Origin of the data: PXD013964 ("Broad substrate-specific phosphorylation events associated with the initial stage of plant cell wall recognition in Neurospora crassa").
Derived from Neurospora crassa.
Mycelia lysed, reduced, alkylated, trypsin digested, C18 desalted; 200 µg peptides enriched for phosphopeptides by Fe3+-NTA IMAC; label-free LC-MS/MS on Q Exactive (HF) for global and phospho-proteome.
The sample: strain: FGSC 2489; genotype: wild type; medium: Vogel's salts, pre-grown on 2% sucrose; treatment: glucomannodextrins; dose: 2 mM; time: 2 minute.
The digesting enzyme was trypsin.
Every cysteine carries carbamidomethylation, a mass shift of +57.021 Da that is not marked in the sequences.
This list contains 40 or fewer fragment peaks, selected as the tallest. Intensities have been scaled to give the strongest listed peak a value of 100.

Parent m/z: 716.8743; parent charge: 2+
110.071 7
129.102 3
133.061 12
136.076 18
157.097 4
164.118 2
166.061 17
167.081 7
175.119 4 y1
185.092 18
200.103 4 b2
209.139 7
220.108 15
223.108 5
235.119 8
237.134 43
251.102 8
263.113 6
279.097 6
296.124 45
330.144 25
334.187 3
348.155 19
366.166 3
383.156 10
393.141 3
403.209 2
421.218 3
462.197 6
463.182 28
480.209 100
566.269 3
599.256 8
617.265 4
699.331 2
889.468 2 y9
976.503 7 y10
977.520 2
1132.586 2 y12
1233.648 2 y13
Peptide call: AQTGVSGTSTPIGTR (confidence 0.55); alternatively none of these (confidence 0.45)
Measured neutral mass: 1431.734 Da